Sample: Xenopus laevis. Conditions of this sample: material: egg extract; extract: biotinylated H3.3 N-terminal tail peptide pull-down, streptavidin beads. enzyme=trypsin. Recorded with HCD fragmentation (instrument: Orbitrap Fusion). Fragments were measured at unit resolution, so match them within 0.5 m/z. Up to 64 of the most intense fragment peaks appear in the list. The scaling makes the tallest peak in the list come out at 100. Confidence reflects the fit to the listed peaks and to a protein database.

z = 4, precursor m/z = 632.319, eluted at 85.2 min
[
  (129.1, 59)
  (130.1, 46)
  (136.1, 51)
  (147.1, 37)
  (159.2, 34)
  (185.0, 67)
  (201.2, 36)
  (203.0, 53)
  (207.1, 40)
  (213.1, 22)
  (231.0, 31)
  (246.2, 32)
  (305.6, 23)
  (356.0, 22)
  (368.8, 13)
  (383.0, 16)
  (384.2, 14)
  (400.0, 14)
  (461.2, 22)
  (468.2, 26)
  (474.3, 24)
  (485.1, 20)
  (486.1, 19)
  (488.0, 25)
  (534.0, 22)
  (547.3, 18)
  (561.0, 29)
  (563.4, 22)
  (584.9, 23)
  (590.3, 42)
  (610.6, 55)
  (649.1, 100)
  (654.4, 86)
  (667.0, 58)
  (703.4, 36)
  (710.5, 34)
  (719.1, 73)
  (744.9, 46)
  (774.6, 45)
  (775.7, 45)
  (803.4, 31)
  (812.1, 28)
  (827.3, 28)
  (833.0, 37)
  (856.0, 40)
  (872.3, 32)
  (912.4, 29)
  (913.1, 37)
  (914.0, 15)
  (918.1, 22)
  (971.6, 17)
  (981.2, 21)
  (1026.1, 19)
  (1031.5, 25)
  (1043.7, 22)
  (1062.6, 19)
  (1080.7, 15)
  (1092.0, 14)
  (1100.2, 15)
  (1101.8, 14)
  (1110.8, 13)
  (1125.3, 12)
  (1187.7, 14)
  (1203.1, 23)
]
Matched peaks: [(147.1, "y1"), (246.2, "y2"), (610.6, "y10²⁺"), (774.6, "y13²⁺"), (856.0, "y14²⁺"), (912.4, "y15²⁺"), (981.2, "y16²⁺"), (1031.5, "y17²⁺"), (231.0, "b2"), (129.1, "y1-H2O"), (213.1, "b2-H2O"), (1062.6, "b9-H2O"), (203.0, "a2"), (703.4, "b6 or b12²⁺"), (136.1, "immonium Y")]
Interpretation: DDSFTHLYTLIVRPDNTYEVK (0.99)
Monoisotopic mass: 2525.2438 Da | Neutral mass: 2525.247 Da | Order not shown by the fragments: S3-F4, T9-I11, V12-E19